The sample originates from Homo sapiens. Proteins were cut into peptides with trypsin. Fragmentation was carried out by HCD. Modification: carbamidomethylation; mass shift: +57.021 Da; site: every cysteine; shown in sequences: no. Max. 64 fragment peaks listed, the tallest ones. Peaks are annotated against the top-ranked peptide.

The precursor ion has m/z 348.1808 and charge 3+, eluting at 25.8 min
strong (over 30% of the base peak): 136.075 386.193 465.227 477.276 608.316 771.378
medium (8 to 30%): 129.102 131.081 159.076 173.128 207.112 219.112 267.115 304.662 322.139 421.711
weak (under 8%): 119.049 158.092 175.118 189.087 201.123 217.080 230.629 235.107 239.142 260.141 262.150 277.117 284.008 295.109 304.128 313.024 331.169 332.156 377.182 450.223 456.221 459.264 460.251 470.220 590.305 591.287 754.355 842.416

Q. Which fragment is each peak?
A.
175.118,y1
262.150,y2
477.276,y4
239.142,y4++
608.316,y5
304.662,y5++
771.378,y6
386.193,y6++
842.416,y7
421.711,y7++
465.227,y8++
201.123,b2
158.092,y1-NH3
331.169,y3-H2O
332.156,y3-NH3
459.264,y4-H2O
460.251,y4-NH3
230.629,y4-NH3++
590.305,y5-H2O
591.287,y5-NH3
754.355,y6-NH3
456.221,y8-H2O++
173.128,a2
131.081,int. SA-CO
159.076,int. SA
207.112,int. AY-CO
235.107,int. AY
260.141,int. MK
267.115,int. YM-CO
295.109,int. YM
304.128,int. SAY-H2O
322.139,int. SAY
136.075,imm Y

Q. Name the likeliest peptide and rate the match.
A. ISAYMKSSR - near certain

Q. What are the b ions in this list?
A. b2.